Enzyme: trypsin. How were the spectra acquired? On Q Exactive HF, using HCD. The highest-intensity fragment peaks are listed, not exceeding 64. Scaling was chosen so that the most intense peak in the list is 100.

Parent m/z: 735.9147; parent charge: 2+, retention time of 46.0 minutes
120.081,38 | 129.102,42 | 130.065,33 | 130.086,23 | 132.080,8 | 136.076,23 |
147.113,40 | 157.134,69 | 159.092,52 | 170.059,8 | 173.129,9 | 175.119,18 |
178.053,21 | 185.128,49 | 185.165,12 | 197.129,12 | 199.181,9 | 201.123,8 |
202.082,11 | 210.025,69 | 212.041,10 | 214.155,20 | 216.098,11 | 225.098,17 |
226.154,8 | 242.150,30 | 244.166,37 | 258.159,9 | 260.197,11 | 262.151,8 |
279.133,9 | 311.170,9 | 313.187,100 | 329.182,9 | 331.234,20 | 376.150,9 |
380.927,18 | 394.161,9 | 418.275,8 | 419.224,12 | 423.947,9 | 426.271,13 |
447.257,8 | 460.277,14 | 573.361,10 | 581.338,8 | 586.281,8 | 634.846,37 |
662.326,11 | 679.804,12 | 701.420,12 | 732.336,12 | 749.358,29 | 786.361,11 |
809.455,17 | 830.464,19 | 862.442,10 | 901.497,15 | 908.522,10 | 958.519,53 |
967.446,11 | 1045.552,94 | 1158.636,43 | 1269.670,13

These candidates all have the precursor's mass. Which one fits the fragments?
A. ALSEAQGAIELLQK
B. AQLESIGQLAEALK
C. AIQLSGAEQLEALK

Which one? C, AIQLSGAEQLEALK. Matched b and y ions by option: 2 for A, 6 for B and 14 for C.

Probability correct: 99%
Identified fragments: y1 at 147.11, y2 at 260.20, y3 at 331.23, y4 at 460.28, y5 at 573.36, y6 at 701.42, y7 at 830.46, y8 at 901.50, y9 at 958.52, y10 at 1045.55, y11 at 1158.64, b2 at 185.13, b3 at 313.19, b4 at 426.27, y1-H2O at 129.10, y1-NH3 at 130.09, y12-NH3 at 1269.67, y12-H2O^2 at 634.85, a2 at 157.13, internal LS-CO at 173.13, internal LS at 201.12, internal IQ-CO at 214.16, internal SGA at 216.10, internal IQ at 242.15, internal QLS-H2O at 311.17, internal QLS at 329.18